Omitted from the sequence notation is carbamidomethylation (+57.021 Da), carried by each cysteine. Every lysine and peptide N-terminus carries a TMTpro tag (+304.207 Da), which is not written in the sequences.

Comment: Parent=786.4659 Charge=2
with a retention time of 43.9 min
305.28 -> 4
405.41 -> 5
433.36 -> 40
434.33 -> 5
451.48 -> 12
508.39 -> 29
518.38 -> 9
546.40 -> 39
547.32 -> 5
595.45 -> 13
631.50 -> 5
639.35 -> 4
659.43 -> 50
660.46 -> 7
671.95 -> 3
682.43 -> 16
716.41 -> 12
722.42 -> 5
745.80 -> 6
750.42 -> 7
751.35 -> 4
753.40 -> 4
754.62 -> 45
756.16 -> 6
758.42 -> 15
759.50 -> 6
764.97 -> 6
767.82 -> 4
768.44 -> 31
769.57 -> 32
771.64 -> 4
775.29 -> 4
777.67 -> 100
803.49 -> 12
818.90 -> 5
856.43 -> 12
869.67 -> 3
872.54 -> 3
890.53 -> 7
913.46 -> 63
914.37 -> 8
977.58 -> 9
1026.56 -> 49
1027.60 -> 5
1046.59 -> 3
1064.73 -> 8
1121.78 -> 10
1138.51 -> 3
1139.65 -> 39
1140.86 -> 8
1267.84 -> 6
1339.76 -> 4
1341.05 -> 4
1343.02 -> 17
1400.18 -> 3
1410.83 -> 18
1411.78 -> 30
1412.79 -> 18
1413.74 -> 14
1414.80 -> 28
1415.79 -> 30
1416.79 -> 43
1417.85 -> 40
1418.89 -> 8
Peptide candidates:
#1 QILGSSSSGK (99%)
Modified residues: only the fixed ones | Elemental formula: C55[13C]14H120N14[15N]4O22 | Precursor error: -0.2 ppm | Explained intensity: 57% | Species: Homo sapiens | Precursor neutral mass: 1570.917 Da | Order taken from the database: none
Interpreted peaks: a1 (405.41), b1 or y1-H2O (433.36), y1 (451.48), y2 (508.39), a2 (518.38), b2 (546.40), b2 isotope (547.32), y3 (595.45), a3 (631.50), b3 (659.43), b3 isotope (660.46), y4 (682.43), b4 (716.41), y5 (769.57), prec-H2O 2+ (777.67), b5 (803.49), y6 (856.43), b6-H2O (872.54), b6 (890.53), y7 (913.46), y7 isotope (914.37), b7 (977.58), y8 (1026.56), y8 isotope (1027.60), b8-H2O (1046.59), b8 (1064.73), b9 or y9-H2O (1121.78), y9 (1139.65)

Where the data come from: Species: Homo sapiens. The study maps ERK-dependent protein and phosphosite changes in KRAS mutant pancreatic cancer cell lines treated with the selective ERK1/2 inhibitor SCH772984 or DMSO for 1 and 24 h. Each cell line forms one TMTpro 16-plex set (quadruplicates per condition and time), fractionated by high-pH reversed phase and analysed for global proteome and Fe-NTA/TiO2-enriched phosphoproteome. Sample details: material: cultured cells; health: pancreatic ductal adenocarcinoma (KRAS mutant); extract: total peptides (global proteome); multiplexed conditions: SCH772984 1 uM vs vehicle (DMSO), 1 h and 24 h; fraction: 15. The proteins had been digested by trypsin. The instrument in this experiment was Orbitrap Fusion Lumos; ions were fragmented by CID. Fragments were measured at unit resolution, so match them within 0.5 m/z.